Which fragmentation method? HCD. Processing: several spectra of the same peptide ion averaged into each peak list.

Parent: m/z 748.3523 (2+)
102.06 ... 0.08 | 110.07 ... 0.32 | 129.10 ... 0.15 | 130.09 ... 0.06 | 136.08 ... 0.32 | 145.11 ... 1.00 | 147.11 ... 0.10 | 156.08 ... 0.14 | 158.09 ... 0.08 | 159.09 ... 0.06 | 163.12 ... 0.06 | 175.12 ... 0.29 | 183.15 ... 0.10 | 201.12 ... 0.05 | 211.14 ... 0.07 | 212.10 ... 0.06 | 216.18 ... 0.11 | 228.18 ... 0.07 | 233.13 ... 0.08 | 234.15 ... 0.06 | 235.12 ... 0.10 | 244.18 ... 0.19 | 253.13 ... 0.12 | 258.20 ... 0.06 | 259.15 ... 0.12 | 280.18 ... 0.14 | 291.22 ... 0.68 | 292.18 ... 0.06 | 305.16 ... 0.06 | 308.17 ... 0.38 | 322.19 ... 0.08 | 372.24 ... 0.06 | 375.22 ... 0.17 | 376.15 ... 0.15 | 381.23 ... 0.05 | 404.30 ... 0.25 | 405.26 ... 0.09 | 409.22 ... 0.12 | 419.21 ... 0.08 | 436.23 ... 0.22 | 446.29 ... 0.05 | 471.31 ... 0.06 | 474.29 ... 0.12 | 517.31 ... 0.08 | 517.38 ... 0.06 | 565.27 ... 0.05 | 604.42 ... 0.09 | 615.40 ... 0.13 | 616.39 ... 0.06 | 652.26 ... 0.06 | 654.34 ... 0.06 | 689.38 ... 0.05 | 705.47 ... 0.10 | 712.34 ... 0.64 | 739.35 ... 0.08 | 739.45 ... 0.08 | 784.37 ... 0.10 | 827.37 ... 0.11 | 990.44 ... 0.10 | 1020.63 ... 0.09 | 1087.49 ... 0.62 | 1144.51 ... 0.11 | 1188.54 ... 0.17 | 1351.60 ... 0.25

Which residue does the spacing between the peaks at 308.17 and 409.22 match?
The step is 101.05; threonine (T) has residue mass 101.05 and matches it.

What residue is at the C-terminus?
It is arginine (R).

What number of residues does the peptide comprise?
The peptide has 10 residues.

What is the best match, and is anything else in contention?
[+144.1021]-YTPYDFENFR - very high, 99%

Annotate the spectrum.
| m/z | ion |
|---|---|
| 102.06 | imm(E) |
| 136.08 | imm(Y) |
| 145.11 | tag ion |
| 158.09 | y1-NH3 |
| 175.12 | y1 |
| 280.18 | a1 |
| 305.16 | y2-NH3 |
| 308.17 | b1 |
| 322.19 | y2 |
| 376.15 | int(PYD) |
| 381.23 | a2 |
| 409.22 | b2 |
| 419.21 | y3-NH3 |
| 436.23 | y3 |
| 565.27 | y4 |
| 652.26 | int(PYDFE) |
| 712.34 | y5 |
| 739.35 | precursor-H2O++ |
| 784.37 | b5 |
| 827.37 | y6 |
| 990.44 | y7 |
| 1087.49 | y8 |
| 1188.54 | y9 |

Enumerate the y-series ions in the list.
y1, y2, y3, y4, y5, y6, y7, y8 and y9.

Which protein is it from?
Structural maintenance of chromosomes protein 2 (MAL13P1.96, Q8IED2), residues 969 to 978.